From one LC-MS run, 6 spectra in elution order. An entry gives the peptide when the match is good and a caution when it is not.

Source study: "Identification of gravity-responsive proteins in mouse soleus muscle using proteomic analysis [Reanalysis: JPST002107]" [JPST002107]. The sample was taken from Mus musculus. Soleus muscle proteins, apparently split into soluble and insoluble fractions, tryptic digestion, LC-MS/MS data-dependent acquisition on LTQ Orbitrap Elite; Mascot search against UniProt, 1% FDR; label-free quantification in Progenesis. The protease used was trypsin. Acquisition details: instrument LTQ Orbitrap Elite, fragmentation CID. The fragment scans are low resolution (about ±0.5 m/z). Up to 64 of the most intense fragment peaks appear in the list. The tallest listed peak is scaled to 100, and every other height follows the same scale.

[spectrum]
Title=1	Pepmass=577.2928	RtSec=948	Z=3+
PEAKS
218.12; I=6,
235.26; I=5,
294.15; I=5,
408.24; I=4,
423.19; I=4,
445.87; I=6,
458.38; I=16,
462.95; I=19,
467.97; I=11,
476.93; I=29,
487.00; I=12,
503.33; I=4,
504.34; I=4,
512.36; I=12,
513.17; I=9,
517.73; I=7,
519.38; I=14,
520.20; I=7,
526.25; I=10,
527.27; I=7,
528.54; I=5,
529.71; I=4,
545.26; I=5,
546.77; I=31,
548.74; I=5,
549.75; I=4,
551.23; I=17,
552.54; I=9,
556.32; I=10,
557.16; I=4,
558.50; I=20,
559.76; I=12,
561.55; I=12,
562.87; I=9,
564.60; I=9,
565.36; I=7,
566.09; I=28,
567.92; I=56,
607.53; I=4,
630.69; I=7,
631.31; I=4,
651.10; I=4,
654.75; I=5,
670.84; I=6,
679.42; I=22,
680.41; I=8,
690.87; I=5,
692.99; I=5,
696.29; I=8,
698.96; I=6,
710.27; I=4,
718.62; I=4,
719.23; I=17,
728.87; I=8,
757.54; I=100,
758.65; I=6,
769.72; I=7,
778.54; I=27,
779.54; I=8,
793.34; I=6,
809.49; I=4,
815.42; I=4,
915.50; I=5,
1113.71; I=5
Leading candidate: RHPHTE[Carbamidomethyl]HVQQTFR
Confidence: doubtful, 30%
Other candidates: RHPH[Carbamidomethyl]TEHVQQTFR - doubtful, 30%; [Carbamidomethyl]-RHPHTEHVQQTFR - doubtful, 5%
Same sequence; the site is what is uncertain.
Assignments under the best match: b7++ (476.93) | y6 or b12++ (778.54) | y5 (679.42) | y11++ (719.23) | y4 or y8++ (551.23) | y7++ (458.38) | b12+++ or y12-H2O+++ (519.38) | b7-H2O++ (467.97) | b8++ (526.25) | b11-H2O++ or b11-NH3++ (696.29) | y5 isotope (680.41) | y7 (915.50) | b2 (294.15) | b6 (815.42) | b6++ (408.24) | y3 (423.19)

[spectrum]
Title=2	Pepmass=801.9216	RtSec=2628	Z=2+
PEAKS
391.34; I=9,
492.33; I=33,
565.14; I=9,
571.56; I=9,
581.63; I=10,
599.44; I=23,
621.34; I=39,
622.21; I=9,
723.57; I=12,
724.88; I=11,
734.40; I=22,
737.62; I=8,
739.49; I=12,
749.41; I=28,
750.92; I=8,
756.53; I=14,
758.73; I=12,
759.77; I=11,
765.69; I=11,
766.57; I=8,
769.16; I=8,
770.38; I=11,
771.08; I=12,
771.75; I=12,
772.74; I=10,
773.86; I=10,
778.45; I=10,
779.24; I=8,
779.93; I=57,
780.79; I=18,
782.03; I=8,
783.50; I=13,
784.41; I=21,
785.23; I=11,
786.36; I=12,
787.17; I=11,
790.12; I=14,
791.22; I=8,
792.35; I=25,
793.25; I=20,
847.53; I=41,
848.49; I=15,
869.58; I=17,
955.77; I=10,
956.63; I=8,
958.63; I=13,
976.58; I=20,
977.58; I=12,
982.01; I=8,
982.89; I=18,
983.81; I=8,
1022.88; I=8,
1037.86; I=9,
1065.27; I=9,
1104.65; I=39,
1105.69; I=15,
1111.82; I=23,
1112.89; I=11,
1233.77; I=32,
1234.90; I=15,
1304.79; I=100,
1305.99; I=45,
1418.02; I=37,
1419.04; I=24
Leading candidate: [Carbamidomethyl]-KLAEQELIETSER
Confidence: tentative, 40%
Other candidates: K[Carbamidomethyl]LAEQELIETSER - doubtful, 35%
Same sequence; the site is what is uncertain.
Assignments under the best match: y11 (1304.79) | y11 isotope (1305.99) | y7 (847.53) | y9 (1104.65) | y5 (621.34) | y12 (1418.02) | y4 (492.33) | y10 (1233.77) | y12 isotope (1419.04) | a5 (599.44) | b9 (1111.82) | y6 (734.40) | y8 (976.58) | b7 (869.58) | y10 isotope (1234.90) | y7 isotope (848.49) | y9 isotope (1105.69) | b6 (756.53) | b6-NH3 (739.49) | y8 isotope (977.58) | b9 isotope (1112.89) | y5 isotope (622.21) | y3 (391.34)

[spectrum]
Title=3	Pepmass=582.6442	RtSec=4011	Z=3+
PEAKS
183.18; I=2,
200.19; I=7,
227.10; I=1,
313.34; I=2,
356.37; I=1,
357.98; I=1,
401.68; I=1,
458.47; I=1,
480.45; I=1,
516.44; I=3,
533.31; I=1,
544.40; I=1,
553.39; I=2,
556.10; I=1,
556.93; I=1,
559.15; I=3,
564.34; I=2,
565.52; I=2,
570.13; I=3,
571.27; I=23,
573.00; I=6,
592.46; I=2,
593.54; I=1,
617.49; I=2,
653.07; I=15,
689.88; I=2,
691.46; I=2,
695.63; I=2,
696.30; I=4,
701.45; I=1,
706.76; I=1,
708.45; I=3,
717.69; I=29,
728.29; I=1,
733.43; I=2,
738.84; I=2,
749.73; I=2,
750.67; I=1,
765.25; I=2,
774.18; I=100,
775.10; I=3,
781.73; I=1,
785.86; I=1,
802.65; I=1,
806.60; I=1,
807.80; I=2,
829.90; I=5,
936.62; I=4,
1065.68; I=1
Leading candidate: not identified

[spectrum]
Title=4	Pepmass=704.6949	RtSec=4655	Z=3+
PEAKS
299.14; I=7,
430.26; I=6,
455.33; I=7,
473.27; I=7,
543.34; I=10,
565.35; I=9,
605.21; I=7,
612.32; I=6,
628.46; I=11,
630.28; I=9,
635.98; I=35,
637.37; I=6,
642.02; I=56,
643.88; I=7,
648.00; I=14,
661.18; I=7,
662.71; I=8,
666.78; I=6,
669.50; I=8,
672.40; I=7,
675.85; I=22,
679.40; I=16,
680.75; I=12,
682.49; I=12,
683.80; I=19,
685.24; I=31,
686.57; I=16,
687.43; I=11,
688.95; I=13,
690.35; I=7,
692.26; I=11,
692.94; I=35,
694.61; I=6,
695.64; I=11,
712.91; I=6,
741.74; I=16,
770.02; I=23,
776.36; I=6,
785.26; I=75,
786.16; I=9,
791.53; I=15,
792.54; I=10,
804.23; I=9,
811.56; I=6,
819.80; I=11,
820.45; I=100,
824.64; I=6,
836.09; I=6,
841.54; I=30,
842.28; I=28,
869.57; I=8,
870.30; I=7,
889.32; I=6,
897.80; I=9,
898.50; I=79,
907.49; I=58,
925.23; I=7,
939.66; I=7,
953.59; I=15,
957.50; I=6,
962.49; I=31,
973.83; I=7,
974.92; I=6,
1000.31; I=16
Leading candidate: LGQMLSIQ[Deamidated]DDAFINPHLAK
Confidence: fairly confident, 90%
Assignments: y14++ (785.26) | y16++ (907.49) | y12++ (685.24) | y15++ (842.28) | y18++ (1000.31) | y13++ (741.74) | y6 (679.40) | b5 (543.34) | y5 (565.35) | b6 (630.28) | b3 (299.14) | b4 (430.26)

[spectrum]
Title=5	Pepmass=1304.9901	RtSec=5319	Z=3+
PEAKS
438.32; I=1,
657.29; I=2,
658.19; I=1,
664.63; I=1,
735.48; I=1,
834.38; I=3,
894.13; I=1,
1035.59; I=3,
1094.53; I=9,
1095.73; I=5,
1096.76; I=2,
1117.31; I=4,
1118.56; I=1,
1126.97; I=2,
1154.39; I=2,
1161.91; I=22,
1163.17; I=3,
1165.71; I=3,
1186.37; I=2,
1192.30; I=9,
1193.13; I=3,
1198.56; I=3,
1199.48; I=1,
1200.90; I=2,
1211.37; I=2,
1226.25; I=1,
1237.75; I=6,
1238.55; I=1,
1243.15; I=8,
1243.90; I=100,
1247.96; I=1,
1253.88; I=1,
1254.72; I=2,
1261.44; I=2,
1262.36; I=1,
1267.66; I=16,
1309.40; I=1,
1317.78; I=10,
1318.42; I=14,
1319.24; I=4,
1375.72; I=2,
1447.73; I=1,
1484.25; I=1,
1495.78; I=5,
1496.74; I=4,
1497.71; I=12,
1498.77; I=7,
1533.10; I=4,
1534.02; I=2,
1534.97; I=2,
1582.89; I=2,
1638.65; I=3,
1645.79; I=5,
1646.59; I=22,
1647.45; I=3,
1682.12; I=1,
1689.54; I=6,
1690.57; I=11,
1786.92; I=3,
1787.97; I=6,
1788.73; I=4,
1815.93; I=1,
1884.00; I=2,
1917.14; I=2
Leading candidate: [Carbamyl]-AAPGPVSPEAPFDPSKPPVIEGFSPTVYSNPEGFKEK
Confidence: doubtful, 35%
Assignments: y21++ (1161.91) | y27++ (1497.71) | y24++ (1317.78) | y33+++ (1192.30) | y31++ (1689.54) | y30++ (1645.79) | y13 (1495.78) | y28++ (1533.10) | y13 isotope (1496.74) | y9 (1035.59) | y7 (834.38) | y10 (1198.56) | y16 (1786.92) | y14 (1582.89) | y10 isotope (1199.48)

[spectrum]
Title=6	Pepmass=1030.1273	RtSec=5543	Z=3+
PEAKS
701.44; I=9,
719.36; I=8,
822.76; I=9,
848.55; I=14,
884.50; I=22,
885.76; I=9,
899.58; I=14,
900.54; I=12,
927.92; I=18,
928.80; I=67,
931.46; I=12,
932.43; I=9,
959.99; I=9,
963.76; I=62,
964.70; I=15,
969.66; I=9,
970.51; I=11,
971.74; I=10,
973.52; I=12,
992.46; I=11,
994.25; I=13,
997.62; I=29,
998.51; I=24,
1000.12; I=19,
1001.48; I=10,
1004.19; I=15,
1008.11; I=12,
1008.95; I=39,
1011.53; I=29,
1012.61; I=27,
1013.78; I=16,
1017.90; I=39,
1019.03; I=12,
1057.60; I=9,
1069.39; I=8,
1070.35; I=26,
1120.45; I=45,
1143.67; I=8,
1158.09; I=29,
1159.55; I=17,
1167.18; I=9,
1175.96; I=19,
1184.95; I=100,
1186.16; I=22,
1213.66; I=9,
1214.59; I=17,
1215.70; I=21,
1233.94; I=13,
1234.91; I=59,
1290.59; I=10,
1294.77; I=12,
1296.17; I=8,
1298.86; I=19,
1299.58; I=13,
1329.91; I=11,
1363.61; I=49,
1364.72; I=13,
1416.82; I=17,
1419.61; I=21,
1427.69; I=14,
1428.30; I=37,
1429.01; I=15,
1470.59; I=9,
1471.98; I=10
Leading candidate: no reliable match